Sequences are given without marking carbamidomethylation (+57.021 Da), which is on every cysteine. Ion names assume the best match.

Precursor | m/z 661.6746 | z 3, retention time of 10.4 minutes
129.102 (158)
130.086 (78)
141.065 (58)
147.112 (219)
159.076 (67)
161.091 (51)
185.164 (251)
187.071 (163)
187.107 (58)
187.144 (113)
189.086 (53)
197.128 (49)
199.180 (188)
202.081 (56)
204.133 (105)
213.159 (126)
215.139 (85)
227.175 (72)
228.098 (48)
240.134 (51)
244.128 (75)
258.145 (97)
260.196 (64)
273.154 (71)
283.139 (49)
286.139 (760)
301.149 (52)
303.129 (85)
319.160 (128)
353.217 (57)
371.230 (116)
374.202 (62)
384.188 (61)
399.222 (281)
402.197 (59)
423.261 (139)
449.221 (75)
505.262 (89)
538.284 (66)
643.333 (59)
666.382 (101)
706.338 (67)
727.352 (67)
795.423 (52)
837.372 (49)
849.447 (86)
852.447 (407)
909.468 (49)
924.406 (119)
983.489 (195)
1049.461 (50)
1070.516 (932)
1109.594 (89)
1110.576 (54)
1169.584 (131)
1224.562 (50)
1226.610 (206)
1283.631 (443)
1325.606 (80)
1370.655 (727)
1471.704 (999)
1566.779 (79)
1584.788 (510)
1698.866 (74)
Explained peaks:
ion	m/z
y14	1471.704
y9	1070.516
b3	286.139
y13	1370.655
y15	1584.788
y12	1283.631
y7	852.447
b4	399.222
internal VI-CO	185.164
y1	147.112
y11	1226.610
y8	983.489
internal II-CO	199.180
b2	187.071
y1-H2O	129.102
y3	423.261
y10	1169.584
internal VI	213.159
a4	371.230
internal IT-CO	187.144
y5	666.382
a3	258.145
y16++	849.447
internal IT	215.139
internal TSGG	303.129
y15-H2O	1566.779
y1-NH3	130.086
internal KD	244.128
internal II	227.175
a2	159.076
y14-H2O++	727.352
y4	538.284
y2	260.196
internal VS	187.107
internal SGG	202.081
internal TS	189.086
internal SGGV	301.149
y6	795.423
internal TS-CO	161.091
internal IT-H2O	197.128
Ranked matches:
1. ADVIITSGGVSMGEKDYLK (confidence 99%)
Theoretical neutral mass: 1982.0030 Da
Error: -0.5 ppm
Cleavages seen: 17 of 18
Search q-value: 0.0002
Neutral mass: 1982.002 Da
Order not shown by the fragments: A1-D2

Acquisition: Sample conditions: material: cells. The proteins had been digested by trypsin. Instrument | Orbitrap Fusion Lumos.